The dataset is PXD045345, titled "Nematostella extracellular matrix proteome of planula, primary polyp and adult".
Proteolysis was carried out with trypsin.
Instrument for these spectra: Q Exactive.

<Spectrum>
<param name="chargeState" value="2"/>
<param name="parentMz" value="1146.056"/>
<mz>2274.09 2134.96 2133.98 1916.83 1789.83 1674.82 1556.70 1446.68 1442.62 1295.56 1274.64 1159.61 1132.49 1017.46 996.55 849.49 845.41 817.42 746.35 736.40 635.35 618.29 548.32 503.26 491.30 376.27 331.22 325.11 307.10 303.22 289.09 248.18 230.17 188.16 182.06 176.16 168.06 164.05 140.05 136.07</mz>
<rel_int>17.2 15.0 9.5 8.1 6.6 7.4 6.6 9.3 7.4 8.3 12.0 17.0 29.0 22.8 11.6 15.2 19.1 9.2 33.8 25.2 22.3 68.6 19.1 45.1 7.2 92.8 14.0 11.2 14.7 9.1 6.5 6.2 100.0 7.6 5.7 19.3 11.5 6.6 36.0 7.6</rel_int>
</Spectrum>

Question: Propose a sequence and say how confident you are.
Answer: (tmt)-TGDDQVGDDYFLTSGDK(tmt), secure

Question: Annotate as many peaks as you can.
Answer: y1 376.27; y2 491.30; y3 548.32; y4 635.35; y5 736.40; y6 849.49; y7 996.55; y8 1159.61; y9 1274.64; y11 1446.68; b1 331.22; b3 503.26; b4 618.29; b5 746.35; b6 845.41; b8 1017.46; b9 1132.49; b10 1295.56; b11 1442.62; a1 303.22; a6 817.42; Y immonium 136.07; tag ion 230.17